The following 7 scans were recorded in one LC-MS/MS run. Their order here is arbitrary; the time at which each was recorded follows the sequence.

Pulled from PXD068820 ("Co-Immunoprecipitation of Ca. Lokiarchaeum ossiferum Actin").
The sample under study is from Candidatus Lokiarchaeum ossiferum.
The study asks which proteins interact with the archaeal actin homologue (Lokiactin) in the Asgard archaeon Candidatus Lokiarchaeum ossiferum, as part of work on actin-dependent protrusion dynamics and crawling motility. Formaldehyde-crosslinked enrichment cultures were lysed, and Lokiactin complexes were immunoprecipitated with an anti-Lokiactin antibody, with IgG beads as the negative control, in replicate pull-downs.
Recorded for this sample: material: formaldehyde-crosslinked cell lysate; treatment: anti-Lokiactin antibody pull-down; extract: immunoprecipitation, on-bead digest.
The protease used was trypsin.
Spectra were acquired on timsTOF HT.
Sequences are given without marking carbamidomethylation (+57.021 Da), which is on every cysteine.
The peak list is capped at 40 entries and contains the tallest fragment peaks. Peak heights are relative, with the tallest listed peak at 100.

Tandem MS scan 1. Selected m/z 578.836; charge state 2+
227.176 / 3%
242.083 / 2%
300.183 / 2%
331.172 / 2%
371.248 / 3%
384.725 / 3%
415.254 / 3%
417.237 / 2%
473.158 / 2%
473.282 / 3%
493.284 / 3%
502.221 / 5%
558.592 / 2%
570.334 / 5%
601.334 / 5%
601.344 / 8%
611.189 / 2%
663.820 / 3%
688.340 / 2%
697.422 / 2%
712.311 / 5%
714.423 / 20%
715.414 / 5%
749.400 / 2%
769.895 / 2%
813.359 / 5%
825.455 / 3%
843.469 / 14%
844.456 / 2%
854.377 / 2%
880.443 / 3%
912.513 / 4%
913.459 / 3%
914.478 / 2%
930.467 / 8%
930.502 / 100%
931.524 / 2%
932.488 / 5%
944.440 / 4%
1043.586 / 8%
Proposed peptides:
1) IISELQNIAR, probability 0.99
Peak labels: b2 (227.176), y4 (473.282), y5 (601.344), y6 (714.423), y7-H2O (825.455), y7 (843.469), y8 (930.502), y9 (1043.586)
tR = 40.0 min

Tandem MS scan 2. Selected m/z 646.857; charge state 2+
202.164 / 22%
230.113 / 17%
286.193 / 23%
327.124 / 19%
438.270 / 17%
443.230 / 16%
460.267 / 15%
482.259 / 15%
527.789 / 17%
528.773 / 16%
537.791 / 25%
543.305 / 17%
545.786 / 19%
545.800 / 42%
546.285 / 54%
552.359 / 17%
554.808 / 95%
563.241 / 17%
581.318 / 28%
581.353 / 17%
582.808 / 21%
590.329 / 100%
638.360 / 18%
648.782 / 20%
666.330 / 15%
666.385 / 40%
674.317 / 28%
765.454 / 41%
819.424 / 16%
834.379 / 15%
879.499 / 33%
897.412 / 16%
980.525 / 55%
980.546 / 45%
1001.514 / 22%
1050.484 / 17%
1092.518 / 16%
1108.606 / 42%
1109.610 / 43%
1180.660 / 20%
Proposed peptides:
1) IAQTNVDLYKK, probability 0.99
Peak labels: internal-QT (230.113), y3 (438.270), internal-QTNV (443.230), y8-NH3++ (482.259), y9-H2O++ (545.800), y9++ (554.808), y10-H2O++ (581.318), y10++ (590.329), precursor-NH3++ (638.360), y5 (666.385), y6 (765.454), y7 (879.499), y8 (980.546), y9 (1108.606), y9 isotope (1109.610)
tR = 25.7 min

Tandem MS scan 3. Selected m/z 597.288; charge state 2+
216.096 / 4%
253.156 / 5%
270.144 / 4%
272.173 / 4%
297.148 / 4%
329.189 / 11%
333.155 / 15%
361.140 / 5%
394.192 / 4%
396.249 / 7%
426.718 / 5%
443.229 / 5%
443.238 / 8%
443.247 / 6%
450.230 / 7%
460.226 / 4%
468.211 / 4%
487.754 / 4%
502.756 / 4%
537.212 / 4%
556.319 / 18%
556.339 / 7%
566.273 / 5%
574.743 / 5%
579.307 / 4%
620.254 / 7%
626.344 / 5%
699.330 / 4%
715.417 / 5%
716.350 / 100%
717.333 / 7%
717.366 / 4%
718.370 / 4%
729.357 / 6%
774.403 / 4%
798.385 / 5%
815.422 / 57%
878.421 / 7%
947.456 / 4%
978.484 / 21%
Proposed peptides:
1) GGTYVCINGPR, probability 0.99
Peak labels: b3 (216.096), y2 (272.173), y3 (329.189), y4 (443.238), b5-H2O (460.226), y5 (556.319), b6-H2O (620.254), y6-NH3 (699.330), y6 (716.350), y7-NH3 (798.385), y7 (815.422), y8 (978.484)
tR = 30.0 min

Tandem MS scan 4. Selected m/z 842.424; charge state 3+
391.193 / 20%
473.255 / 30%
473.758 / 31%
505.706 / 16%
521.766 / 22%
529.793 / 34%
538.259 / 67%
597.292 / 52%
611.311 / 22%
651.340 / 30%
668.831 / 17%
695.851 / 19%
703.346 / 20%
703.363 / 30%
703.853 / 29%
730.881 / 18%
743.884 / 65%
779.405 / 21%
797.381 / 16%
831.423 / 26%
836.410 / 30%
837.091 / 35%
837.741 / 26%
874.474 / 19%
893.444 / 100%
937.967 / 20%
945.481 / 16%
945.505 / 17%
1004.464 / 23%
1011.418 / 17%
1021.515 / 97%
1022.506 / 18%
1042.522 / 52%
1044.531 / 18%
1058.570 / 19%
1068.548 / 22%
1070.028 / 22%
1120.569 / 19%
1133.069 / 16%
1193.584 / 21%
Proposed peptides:
1) SRLDTTSIALMDTVQNQLFESR, probability 0.99
Peak labels: y3 (391.193), b9++ (473.255), b9++ isotope (473.758), b10++ (529.793), y4 (538.259), y10++ (611.311), y5 (651.340), y11++ (668.831), b13++ (703.346), b13++ isotope (703.853), b14-H2O++ (743.884), y6 (779.405), precursor-H2O+++ (836.410), b8 (874.474), y7 (893.444), b17++ (937.967), b9 (945.505), y8-NH3 (1004.464), y8 (1021.515), b10 (1058.570), y9 (1120.569), y20-NH3++ (1133.069)
tR = 60.4 min

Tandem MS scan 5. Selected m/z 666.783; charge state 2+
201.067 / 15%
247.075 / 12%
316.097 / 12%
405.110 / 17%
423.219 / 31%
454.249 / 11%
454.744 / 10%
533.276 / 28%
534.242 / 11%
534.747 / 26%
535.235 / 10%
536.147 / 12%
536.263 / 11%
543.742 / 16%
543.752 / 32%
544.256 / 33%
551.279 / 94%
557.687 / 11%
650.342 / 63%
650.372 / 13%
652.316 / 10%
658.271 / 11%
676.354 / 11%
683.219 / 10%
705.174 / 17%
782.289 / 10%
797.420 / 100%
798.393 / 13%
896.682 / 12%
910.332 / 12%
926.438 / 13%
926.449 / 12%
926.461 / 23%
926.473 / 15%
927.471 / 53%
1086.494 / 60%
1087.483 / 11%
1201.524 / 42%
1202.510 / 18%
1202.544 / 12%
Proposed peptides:
1) MDCEFVQFEK, probability 0.99
Peak labels: b2 (247.075), internal-DCE (405.110), y3 (423.219), y4-H2O (533.276), y8-H2O++ (534.747), y8-NH3++ (535.235), b4 (536.147), y8++ (543.752), y8++ isotope (544.256), y4 (551.279), y5 (650.342), precursor-NH3++ (658.271), b5 (683.219), b6 (782.289), y6 (797.420), b7 (910.332), y7 (926.461), y8 (1086.494), y9 (1201.524)
tR = 41.1 min

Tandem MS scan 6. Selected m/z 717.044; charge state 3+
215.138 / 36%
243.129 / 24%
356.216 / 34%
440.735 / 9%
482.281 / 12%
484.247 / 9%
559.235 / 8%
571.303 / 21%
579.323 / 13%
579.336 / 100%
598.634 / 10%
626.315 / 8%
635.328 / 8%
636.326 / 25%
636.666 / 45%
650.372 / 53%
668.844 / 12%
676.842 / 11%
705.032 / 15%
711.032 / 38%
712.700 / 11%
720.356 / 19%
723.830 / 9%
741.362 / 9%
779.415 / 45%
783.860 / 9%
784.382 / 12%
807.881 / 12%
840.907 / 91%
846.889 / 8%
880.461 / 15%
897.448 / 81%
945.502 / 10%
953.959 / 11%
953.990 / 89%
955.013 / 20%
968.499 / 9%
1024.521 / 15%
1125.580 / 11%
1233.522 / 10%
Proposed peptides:
1) EILINQREEGSTEAPLGHR, probability 0.99
Peak labels: a2 (215.138), b3 (356.216), y8++ (440.735), y4 (482.281), y9++ (484.247), y5 (579.336), y16+++ (598.634), b11-H2O++ (626.315), b11++ (635.328), y17+++ (636.326), y17+++ isotope (636.666), y6 (650.372), b12-H2O++ (676.842), precursor-H2O+++ (711.032), b13-H2O++ (741.362), y7 (779.415), y15++ (840.907), y8 (880.461), y16++ (897.448), y17++ (953.990), y10 (1024.521), b9 (1125.580)
tR = 31.6 min

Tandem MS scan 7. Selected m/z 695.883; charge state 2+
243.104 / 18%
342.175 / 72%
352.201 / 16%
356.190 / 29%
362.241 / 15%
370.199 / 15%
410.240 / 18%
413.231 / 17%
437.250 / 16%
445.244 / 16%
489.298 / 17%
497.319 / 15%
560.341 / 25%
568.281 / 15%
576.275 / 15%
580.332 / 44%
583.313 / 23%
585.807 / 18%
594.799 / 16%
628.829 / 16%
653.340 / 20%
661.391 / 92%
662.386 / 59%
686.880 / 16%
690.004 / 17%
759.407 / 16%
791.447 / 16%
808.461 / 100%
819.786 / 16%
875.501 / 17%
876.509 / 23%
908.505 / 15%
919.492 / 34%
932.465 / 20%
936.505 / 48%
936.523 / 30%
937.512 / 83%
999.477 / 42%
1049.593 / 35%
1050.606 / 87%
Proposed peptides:
1) VNQLQFTAQTLK, probability 0.99
Peak labels: b3 (342.175), internal-NQL (356.190), b4-H2O (437.250), y4 (489.298), y5 (560.341), y10-H2O++ (580.332), b5 (583.313), y6 (661.391), precursor-H2O++ (686.880), y7 (808.461), y8-NH3 (919.492), y8 (936.523), y9 (1049.593)
tR = 40.2 min